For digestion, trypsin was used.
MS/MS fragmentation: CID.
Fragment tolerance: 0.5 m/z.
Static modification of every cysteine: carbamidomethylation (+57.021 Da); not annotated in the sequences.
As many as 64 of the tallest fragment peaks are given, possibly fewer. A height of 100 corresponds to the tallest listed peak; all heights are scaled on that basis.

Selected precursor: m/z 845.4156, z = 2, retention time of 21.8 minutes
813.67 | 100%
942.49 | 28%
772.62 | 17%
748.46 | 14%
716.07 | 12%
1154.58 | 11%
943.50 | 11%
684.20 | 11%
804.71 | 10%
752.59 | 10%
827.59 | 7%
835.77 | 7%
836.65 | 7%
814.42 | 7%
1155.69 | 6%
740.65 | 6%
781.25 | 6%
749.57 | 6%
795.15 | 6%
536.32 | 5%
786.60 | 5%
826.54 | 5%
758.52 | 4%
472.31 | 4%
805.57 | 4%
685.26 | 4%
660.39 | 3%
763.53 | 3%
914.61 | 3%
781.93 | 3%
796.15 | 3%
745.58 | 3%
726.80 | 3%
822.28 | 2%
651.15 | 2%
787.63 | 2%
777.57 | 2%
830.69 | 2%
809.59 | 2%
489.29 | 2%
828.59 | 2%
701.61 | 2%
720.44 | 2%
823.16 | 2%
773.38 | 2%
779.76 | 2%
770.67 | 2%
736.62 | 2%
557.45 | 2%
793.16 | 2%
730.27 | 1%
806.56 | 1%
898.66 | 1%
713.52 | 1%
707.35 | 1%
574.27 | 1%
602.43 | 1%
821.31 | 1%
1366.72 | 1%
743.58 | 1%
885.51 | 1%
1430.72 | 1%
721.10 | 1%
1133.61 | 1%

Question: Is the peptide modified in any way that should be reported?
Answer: Yes; oxidation on M11.

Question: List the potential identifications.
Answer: GELTRTFHPDM(+15.99)EIK 0.99

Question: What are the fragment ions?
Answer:
ion	m/z
y4	536.32
b12++	716.07
y6	748.46
y6 iso1	749.57
y12++	752.59
b13++	772.62
a8	914.61
b8	942.49
b8 iso1	943.50
b10	1154.58
b10 iso1	1155.69
b12	1430.72